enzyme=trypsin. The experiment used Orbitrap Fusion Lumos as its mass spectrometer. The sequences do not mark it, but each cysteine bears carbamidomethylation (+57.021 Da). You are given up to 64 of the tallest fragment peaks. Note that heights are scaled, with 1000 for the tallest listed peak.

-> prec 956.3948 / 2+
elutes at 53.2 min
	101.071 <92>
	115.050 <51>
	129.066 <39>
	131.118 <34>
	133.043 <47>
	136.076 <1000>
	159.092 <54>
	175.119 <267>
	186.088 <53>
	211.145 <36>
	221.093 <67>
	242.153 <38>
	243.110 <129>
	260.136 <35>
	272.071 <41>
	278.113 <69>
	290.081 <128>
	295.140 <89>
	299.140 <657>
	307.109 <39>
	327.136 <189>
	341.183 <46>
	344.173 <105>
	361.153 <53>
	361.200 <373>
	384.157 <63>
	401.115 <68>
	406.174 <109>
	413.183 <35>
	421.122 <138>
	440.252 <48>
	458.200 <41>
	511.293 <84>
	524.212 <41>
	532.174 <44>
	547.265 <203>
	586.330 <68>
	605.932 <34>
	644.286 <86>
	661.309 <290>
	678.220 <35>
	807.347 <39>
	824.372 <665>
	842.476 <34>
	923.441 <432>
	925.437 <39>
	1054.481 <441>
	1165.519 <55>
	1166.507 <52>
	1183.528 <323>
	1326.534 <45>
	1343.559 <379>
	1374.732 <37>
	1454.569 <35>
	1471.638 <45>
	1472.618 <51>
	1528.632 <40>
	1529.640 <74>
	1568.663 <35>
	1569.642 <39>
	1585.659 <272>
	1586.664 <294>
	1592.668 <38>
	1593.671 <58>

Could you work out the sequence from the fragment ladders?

Given a precursor m/z of 956.3948 and a charge of 2+, the neutral mass equals 1910.775 Da.

y-ion ladder, read starting at the C-terminus, from H2O plus a proton (19.018):
y1 175.119: +156.101 = R
y2 361.200: +186.081 = W
y? 547.265: +186.065 = a gap that may be W, or A + D, or E + G (this step gives no order)
y? 661.309: +114.044 = N
y? 824.372: +163.063 = Y
y? 923.441: +99.069 = V
y? 1054.481: +131.040 = M
y? 1183.528: +129.047 = E
y? 1343.559: +160.031 = C(+57.02)
y? 1528.632: +185.073 = a gap that may be A + N, or G + Q (this step gives no order)
y? 1585.659: +57.027 = G
Subtract the last y ion from the whole peptide (MH+): 326.12 = possibly Y + Y

b ladder as read from the N-terminus, with a proton (1.007) as the base:
b2 327.136: +326.129 = possibly Y + Y
b3 384.157: +57.021 = G

These singly charged ions give only part of the sequence: <gap 326.129>G<gap 185.073>CEMVYN<gap 186.065>WR.

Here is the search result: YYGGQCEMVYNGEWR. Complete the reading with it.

YY accounts for the 326.129 gap (calc. 326.127).
GQ accounts for the 185.073 gap (calc. 185.080).
GE accounts for the 186.065 gap (calc. 186.064).
Whole peptide: calculated 1910.772 Da, measured 1910.775.

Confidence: confident, 99%
Assigned peaks: imm(Q) 101.071 | int. GG 115.050 | imm(C(cam)) 133.043 | imm(Y) 136.076 | imm(W) 159.092 | y(1) 175.119 | int. GQ 186.088 | int. YG 221.093 | int. GGQ 243.110 | int. CE-H2O 272.071 | int. YN 278.113 | int. CE 290.081 | a(2) 299.140 | b(2) 327.136 | y(2)-NH3 344.173 | y(2) 361.200 | b(3) 384.157 | int. YGGQ 406.174 | int. CEM 421.122 | y(4) 547.265 | y(5)-NH3 644.286 | y(5) 661.309 | y(6)-NH3 807.347 | y(6) 824.372 | y(7) 923.441 | y(8) 1054.481 | y(9)-H2O 1165.519 | y(9)-NH3 1166.507 | y(9) 1183.528 | y(10)-NH3 1326.534 | y(10) 1343.559 | y(12) 1528.632 | y(13) 1585.659 | y(13) iso1 1586.664